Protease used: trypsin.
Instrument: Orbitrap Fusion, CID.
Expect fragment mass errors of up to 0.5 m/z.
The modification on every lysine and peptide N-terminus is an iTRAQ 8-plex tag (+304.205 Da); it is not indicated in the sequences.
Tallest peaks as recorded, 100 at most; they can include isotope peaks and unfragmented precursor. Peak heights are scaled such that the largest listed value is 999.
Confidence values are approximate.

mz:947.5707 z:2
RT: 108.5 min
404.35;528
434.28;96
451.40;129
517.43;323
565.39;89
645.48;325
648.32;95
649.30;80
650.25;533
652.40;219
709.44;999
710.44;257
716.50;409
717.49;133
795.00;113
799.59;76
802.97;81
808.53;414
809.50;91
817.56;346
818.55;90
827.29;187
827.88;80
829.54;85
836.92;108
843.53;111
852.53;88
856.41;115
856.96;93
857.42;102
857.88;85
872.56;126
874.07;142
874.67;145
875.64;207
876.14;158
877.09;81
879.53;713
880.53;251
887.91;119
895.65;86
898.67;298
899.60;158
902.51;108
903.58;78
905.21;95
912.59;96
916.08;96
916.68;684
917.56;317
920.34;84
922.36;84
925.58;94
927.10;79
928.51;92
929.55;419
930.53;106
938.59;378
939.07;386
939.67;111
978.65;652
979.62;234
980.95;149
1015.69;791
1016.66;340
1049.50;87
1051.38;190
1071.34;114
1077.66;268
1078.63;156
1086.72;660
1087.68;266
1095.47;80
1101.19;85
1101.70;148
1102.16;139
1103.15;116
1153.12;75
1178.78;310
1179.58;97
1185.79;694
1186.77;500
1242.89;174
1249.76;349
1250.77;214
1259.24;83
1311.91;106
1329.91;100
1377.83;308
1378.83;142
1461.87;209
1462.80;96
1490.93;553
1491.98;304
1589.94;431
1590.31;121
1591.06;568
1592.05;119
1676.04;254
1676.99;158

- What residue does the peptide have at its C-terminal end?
  It is lysine (K).

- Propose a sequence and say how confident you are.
  VLQATVVAVGSGGK (0.99)

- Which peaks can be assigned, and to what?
  709.44 [y5], 1015.69 [b7], 879.53 [y7], 1185.79 [b9], 916.68 [b6], 1086.72 [b8], 978.65 [y8], 1490.93 [y13], 404.35 [b1], 1186.77 [b9 isotope], 808.53 [y6], 716.50 [b4], 938.59 [precursor-H2O++], 1249.76 [y11], 817.56 [b5], 1016.66 [b7 isotope], 645.48 [b3], 517.43 [b2], 917.56 [b6 isotope], 1178.78 [y10], 1377.83 [y12], 1491.98 [y13 isotope], 898.67 [b6-H2O], 1077.66 [y9], 1087.68 [b8 isotope], 710.44 [y5 isotope], 880.53 [y7 isotope], 979.62 [y8 isotope], 652.40 [y4], 1250.77 [y11 isotope], 1242.89 [b10], 1078.63 [y9 isotope], 1378.83 [y12 isotope], 717.49 [b4 isotope], 451.40 [y1], 1311.91 [b11-H2O], 1329.91 [b11], 1179.58 [y10 isotope], 809.50 [y6 isotope], 818.55 [b5 isotope], 565.39 [y3], 799.59 [b5-H2O]

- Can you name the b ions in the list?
  b1, b2, b3, b4, b5, b6, b7, b8, b9, b10 and b11.

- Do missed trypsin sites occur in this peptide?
  No site was missed.

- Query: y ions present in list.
  y1, y3, y4, y5, y6, y7, y8, y9, y10, y11, y12 and y13.